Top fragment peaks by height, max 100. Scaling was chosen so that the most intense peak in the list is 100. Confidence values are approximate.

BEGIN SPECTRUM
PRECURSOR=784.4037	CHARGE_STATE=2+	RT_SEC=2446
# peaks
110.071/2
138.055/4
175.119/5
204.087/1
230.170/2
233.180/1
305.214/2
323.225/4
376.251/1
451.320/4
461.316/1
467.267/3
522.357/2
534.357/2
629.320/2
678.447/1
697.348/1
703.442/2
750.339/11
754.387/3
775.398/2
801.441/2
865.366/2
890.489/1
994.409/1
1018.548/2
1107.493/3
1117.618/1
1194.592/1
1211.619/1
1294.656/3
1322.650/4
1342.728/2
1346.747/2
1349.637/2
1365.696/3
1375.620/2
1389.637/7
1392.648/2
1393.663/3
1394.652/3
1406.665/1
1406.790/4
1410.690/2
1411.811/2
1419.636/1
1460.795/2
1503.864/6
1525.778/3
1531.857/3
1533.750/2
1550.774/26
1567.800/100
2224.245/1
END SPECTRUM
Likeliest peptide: [TMTpro]-RIEDMMNQAR [90%]
Modified residues: a TMTpro tag on the N-terminus
Molecular formula: C57[13C]7H111N19[15N]2O20S2
Calculated mass: 1566.7931 Da
Error: -0.2 ppm
Explained intensity: 55%
Precursor neutral mass: 1566.793 Da
Peaks accounted for:
y1	175.119
tag ion	305.214
b1	461.316
b9^2+	697.348
b3	703.442
y6	750.339
precursor-H2O^2+	775.398
b4-NH3	801.441
y7	865.366
y8	994.409
y9	1107.493
b7	1194.592
a8	1294.656
b8	1322.650
precursor	1567.800

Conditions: In terms of species, the sample is from Rattus norvegicus. Recorded for this sample: material: hippocampus; time: aged (70 weeks old at start); tmt mix: ethanol gavage and water gavage rats; fraction: 2. The digesting enzyme was trypsin. The experiment used Q Exactive HF as its mass spectrometer.